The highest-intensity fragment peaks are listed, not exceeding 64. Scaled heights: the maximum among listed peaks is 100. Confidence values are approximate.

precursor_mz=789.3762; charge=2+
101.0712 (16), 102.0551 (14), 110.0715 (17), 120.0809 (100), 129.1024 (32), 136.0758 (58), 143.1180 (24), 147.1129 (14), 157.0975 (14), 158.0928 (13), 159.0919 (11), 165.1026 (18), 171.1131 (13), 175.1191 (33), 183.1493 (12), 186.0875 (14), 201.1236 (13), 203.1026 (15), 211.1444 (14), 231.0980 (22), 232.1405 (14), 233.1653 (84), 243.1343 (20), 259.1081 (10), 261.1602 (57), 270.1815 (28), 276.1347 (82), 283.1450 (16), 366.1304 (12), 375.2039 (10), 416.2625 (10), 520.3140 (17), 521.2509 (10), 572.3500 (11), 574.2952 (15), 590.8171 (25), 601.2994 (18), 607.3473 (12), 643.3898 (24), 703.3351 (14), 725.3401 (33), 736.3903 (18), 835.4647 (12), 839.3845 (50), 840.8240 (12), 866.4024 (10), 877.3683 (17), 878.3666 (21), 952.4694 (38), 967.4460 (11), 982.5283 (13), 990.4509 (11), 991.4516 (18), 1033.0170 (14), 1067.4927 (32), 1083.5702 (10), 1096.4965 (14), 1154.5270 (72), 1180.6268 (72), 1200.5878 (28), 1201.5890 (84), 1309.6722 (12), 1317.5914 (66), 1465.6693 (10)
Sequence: IFYSDLNGFQMSR [very strong]
Modifications: none; Monoisotopic mass: 1576.7344 Da; Bond coverage: 8 of 12; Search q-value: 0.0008
Peak identities: y1 175.1191 | y4 521.2509 | y6 725.3401 | y7 839.3845 | y8 952.4694 | y9 1067.4927 | y10 1154.5270 | y11 1317.5914 | b2 261.1602 | y1-NH3 158.0928 | a2 233.1653 | int. YSD 366.1304 | immonium Q 101.0712 | immonium F 120.0809 | immonium Y 136.0758

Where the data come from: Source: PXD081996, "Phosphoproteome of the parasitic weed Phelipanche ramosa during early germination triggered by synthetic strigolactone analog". Sample details: organism: Phelipanche ramosa; material: seeds. The enzyme used for digestion was trypsin. Which instrument and fragmentation? Orbitrap Exploris 240 and HCD.